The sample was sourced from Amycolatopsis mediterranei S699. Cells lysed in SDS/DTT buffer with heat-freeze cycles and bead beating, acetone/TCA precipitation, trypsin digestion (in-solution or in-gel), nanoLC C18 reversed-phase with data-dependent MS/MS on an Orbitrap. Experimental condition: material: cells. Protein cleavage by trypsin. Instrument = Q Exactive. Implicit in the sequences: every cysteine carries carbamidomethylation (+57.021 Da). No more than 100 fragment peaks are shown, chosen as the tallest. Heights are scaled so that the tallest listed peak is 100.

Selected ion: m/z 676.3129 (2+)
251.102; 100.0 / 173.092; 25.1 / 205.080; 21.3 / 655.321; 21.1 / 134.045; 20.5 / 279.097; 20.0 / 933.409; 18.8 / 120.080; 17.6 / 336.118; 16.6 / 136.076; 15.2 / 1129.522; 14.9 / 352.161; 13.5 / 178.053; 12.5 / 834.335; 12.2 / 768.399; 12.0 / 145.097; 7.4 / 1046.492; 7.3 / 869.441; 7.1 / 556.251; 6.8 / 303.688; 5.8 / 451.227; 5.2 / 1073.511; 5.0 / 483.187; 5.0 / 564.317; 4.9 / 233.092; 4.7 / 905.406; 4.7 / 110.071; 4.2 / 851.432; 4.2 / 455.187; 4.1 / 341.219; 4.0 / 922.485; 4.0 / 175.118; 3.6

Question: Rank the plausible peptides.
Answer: DYGFVDHVLTAD (0.99)

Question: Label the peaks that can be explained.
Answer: 110.071 is immonium H | 120.080 is immonium F | 134.045 is y1 | 136.076 is immonium Y | 145.097 is TA-CO internal | 173.092 is TA internal | 205.080 is y2 | 251.102 is a2 | 279.097 is b2 | 336.118 is b3 | 352.161 is VDH internal | 451.227 is VDHV internal | 483.187 is b4 | 834.335 is b7 | 851.432 is y8-H2O | 869.441 is y8 | 933.409 is b8 | 1046.492 is b9 | 1129.522 is b10-H2O

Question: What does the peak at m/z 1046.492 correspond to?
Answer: m/z 1046.492 is identified as b9, representing the first 9 residues (DYGFVDHVL), charge 1+.